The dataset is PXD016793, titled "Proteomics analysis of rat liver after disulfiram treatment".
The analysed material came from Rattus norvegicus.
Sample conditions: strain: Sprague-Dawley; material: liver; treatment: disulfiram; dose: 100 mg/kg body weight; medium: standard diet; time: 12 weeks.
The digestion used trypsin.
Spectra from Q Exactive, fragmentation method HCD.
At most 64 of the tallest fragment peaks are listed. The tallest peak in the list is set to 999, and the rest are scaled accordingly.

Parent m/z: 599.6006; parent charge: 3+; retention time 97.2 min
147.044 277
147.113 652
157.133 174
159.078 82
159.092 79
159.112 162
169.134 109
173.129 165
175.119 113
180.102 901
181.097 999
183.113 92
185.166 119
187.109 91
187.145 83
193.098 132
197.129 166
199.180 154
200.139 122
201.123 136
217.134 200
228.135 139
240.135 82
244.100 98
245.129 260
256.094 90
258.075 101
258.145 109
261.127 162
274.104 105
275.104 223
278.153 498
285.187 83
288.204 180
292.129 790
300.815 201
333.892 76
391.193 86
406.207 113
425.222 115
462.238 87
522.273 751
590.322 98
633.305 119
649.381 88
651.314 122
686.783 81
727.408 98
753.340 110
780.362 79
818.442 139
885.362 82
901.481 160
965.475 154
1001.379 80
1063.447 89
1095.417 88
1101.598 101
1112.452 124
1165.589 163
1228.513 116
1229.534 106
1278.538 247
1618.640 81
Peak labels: 147.113: y1, 278.153: y2, 425.222: y3, 522.273: y4, 651.314: y5, 1063.447: y8, 1278.538: y10, 753.340: y12 2+, 292.129: b2, 391.193: b3, 885.362: b7, 261.127: y2-NH3, 633.305: y5-H2O, 780.362: y6-H2O, 275.104: b2-NH3
Rank 1: YQVQSQENFEPFMK with a sodium ion in place of a proton (+21.982 Da) (unlocalised) [very likely]
Protein match: Fatty acid-binding protein, liver (Fabp1, P02692) | Taxon: Rattus norvegicus | Neutral mass: 1795.780 Da